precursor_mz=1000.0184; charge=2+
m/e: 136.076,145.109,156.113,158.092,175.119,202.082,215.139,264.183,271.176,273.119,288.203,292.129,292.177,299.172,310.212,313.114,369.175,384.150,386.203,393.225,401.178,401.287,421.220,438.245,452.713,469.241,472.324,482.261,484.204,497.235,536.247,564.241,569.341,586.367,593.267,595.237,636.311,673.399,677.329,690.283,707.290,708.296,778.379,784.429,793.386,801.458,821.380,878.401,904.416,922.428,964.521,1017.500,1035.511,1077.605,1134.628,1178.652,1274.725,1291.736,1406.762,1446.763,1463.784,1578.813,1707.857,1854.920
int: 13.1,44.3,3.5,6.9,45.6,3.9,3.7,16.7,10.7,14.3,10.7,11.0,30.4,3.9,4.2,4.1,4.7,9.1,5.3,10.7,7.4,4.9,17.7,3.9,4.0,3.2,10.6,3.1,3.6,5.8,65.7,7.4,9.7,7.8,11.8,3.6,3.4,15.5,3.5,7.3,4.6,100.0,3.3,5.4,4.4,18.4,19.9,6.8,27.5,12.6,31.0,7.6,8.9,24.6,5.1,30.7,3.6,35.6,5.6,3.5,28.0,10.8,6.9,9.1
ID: [iTRAQ4plex]-FEDGDLTLYQSNAILR (almost certain)
Modified residues: an iTRAQ 4-plex tag on the N-terminus; Error: +2.1 ppm; Cleavages seen: 15 of 15
Fragment matches: 175.119 (y1) | 288.203 (y2) | 401.287 (y3) | 472.324 (y4) | 586.367 (y5) | 673.399 (y6) | 801.458 (y7) | 964.521 (y8) | 1077.605 (y9) | 1178.652 (y10) | 1291.736 (y11) | 1406.762 (y12) | 1463.784 (y13) | 1578.813 (y14) | 1707.857 (y15) | 292.177 (b1) | 421.220 (b2) | 536.247 (b3) | 593.267 (b4) | 708.296 (b5) | 821.380 (b6) | 922.428 (b7) | 1035.511 (b8) | 158.092 (y1-NH3) | 271.176 (y2-NH3) | 569.341 (y5-NH3) | 784.429 (y7-NH3) | 1446.763 (y13-NH3) | 690.283 (b5-H2O) | 904.416 (b7-H2O) | 1017.500 (b8-H2O) | 264.183 (a1) | 393.225 (a2) | 793.386 (a6) | 202.082 (int SN) | 215.139 (int LT) | 273.119 (int SNA) | 292.129 (int YQ) | 299.172 (int NAI) | 386.203 (int SNAI) | 401.178 (int QSNA) | 136.076 (immonium Y) | 145.109 (whole tag)

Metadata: Sample origin: Mus musculus. Sample conditions: material: sperm; itraq mix: Cmtm4 knockout and wild type. Protease: trypsin. Recorded on Q Exactive.